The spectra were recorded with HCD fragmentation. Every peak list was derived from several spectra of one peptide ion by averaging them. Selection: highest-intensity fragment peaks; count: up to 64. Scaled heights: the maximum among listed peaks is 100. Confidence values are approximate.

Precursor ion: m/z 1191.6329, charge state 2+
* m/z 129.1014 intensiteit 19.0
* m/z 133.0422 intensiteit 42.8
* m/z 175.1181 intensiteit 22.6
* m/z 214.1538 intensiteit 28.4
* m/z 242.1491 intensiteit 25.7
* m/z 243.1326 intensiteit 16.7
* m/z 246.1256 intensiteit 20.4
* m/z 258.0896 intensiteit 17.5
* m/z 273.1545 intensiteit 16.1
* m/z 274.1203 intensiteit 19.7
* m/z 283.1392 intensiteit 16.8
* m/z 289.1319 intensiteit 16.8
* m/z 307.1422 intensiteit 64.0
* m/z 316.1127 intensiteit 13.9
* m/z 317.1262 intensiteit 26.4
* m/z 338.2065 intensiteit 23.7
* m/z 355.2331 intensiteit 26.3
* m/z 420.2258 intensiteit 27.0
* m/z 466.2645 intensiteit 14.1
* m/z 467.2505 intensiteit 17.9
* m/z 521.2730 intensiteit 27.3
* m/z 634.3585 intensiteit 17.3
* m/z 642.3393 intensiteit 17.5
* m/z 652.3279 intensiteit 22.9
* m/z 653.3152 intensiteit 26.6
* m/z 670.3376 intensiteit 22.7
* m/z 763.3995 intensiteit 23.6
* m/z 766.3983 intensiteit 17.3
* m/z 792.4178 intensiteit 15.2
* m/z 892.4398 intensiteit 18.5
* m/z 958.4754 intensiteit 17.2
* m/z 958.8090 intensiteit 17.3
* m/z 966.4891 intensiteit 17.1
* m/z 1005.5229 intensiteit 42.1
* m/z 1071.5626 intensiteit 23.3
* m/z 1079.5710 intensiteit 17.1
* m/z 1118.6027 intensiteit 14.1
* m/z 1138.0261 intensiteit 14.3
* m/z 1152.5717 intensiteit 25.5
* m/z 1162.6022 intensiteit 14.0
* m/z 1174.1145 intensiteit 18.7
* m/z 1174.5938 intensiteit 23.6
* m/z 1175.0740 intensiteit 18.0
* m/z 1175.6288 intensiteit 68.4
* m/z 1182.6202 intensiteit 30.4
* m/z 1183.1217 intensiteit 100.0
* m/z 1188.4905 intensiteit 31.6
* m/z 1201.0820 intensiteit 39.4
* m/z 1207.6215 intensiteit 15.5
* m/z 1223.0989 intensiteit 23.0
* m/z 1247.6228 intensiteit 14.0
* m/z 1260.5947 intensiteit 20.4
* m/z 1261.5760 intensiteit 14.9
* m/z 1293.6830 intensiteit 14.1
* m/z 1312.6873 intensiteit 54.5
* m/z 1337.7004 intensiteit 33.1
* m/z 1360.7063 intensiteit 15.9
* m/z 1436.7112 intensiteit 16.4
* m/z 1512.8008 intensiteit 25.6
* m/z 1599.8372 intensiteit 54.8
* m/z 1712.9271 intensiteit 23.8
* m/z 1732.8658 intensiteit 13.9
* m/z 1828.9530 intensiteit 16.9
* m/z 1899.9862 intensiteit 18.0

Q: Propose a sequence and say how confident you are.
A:
* QLLEADISSLHGILEELTLC(+57.02)K (99%)

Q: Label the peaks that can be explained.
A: y1-H2O = 129.1014, C(cam) immonium = 133.0422, a2 = 214.1538, b2 = 242.1491, internal-LE = 243.1326, internal-LC(+57.02)-CO = 246.1256, internal-LC(+57.02) = 274.1203, y2-H2O = 289.1319, y2 = 307.1422, internal-EAD = 316.1127, b3-NH3 = 338.2065, b3 = 355.2331, y3 = 420.2258, b4-H2O = 466.2645, b4-NH3 = 467.2505, y4 = 521.2730, y5 = 634.3585, a6 = 642.3393, b6-H2O = 652.3279, b6-NH3 = 653.3152, b6 = 670.3376, y6 = 763.3995, b7-NH3 = 766.3983, y7 = 892.4398, y8 = 1005.5229, y9 = 1118.6027, y10 = 1175.6288, parent-H2O++ = 1182.6202, parent-NH3++ = 1183.1217, b11 = 1207.6215, b12-NH3 = 1247.6228, y11 = 1312.6873, b13-NH3 = 1360.7063, y13 = 1512.8008, y14 = 1599.8372, y15 = 1712.9271

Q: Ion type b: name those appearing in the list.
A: b2, b3, b6 and b11.

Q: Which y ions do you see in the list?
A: y2, y3, y4, y5, y6, y7, y8, y9, y10, y11, y13, y14 and y15.

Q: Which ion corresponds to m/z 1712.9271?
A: The ion y15 accounts for m/z 1712.9271: the last 15 residues (ISSLHGILEELTLCK), charge 1+.